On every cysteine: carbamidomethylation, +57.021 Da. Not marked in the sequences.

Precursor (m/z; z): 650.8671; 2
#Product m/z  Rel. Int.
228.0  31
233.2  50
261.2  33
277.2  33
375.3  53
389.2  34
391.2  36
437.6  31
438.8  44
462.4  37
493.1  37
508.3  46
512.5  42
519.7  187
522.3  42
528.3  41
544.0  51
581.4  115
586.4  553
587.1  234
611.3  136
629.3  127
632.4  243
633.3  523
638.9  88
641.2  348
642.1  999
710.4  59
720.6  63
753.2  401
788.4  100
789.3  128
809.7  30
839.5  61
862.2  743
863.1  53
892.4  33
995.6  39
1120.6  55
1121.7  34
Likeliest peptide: EGIR[Label:13C(6)]EETVSLR[Label:13C(6)]
How sure: firm, 99%
Mods: a heavy SILAC label on R4 and a heavy SILAC label on R11; Molecular formula: C41[13C]12H93N17O20; Theoretical neutral mass: 1299.7185 Da; Explained intensity: 32%; Cleavages seen: 5 of 10; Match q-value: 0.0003; Protein: Proteasome subunit beta type-1 (PSMB1, P20618); Location: 229-239; Stretches of unproven order: G2-R4, T7-L10
Ion assignments: 581.4: y5, 710.4: y6, 839.5: y7, 586.4: y10++, 1120.6: b10, 277.2: y2-NH3, 892.4: a8, 642.1: prec-H2O++, 1121.7: b10 isotope

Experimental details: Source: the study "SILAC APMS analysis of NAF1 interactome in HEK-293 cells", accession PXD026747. Derived from Homo sapiens. Sample details: strain: Flp-In T-REx 293; material: cells; time: 3 h induction. enzyme=trypsin. MS used: LTQ Orbitrap Elite. Fragment m/z values are accurate only to about 0.5.